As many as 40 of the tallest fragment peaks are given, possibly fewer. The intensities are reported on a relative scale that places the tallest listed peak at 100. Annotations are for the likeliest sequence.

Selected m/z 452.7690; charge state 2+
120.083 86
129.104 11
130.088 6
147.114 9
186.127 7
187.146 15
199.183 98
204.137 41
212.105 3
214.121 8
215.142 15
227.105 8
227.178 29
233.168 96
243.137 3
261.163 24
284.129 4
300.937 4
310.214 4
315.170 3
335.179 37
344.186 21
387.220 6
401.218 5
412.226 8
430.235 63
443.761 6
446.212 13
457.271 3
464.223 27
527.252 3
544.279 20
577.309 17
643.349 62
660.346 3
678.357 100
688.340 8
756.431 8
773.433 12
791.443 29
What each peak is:
147.114 y1 +K
204.137 y2 +G
335.179 y3 +M
464.223 y4 +E
577.309 y5 +I
678.357 y6 +T
791.443 y7 +L
227.178 b2 +IL
129.104 y1-H2O
130.088 y1-NH3
186.127 y2-H2O
446.212 y4-H2O
660.346 y6-H2O
773.433 y7-H2O
387.220 y7-H2O^2
310.214 b3-H2O
199.183 a2
443.761 precursor-H2O^2
187.146 internal LT-CO
215.142 internal LT
243.137 internal IE
344.186 internal TIE
457.271 internal LTIE
Proposed peptide: ILTIEMGK (prob. 99%)
PTMs: none; Formula: C40H73N9O12S; Calculated mass: 903.5099 Da; Mass error: +14.9 ppm; Matched intensity: 55%; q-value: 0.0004; Observed mass: 903.523 Da; Order not fixed by the main ion series: none

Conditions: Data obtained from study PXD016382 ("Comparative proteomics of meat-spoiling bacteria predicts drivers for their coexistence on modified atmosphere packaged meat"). The sample: material: bacterial cells; medium: meat simulation medium; time: exponential growth phase. Digestion protease: trypsin. The instrument in this experiment was Q Exactive HF-X; ions were fragmented by HCD.